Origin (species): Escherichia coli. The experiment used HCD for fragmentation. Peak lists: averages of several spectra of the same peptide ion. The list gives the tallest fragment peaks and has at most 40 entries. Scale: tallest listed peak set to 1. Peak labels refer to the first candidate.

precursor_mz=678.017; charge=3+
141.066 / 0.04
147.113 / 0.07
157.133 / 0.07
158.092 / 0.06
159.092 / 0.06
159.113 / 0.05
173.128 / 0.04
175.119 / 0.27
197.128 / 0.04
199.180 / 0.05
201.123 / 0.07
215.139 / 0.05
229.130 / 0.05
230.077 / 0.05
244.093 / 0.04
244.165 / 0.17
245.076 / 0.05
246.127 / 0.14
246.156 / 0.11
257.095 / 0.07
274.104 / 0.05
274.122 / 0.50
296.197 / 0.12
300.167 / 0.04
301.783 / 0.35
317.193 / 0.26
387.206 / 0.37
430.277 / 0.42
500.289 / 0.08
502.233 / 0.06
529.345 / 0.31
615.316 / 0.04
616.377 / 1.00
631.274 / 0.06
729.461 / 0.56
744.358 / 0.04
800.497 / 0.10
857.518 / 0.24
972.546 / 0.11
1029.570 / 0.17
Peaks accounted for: 175.119 (y1+ +R), 246.156 (y2+ +A), 317.193 (y3+ +A), 430.277 (y4+ +L), 529.345 (y5+ +V), 616.377 (y6+ +S), 729.461 (y7+ +L), 800.497 (y8+ +A), 857.518 (y9+ +G), 972.546 (y10+ +D), 1029.570 (y11+ +G), 274.122 (b2+ +IC(cam)), 387.206 (b3+ +L), 500.289 (b4+ +I), 615.316 (b5+ +D), 744.358 (b6+ +E), 158.092 (y1-NH3+), 229.130 (y2-NH3+), 300.167 (y3-NH3+), 246.127 (a2+), 173.128 (internal LS-CO), 201.123 (internal LS), 230.077 (internal GDG), 244.093 (internal DGA), 245.076 (internal DE), 274.104 (internal TGD), 502.233 (internal C(cam)LID)
Candidate peptides:
  IC(cam)LIDETGTGDGALSVLAAR | 99%
Molecular formula: C85H146N24O31S
Calculated monoisotopic mass: 2031.0307 Da
Bond coverage: 16 of 19
Residues the ladder does not order: I1-C2, T7-T9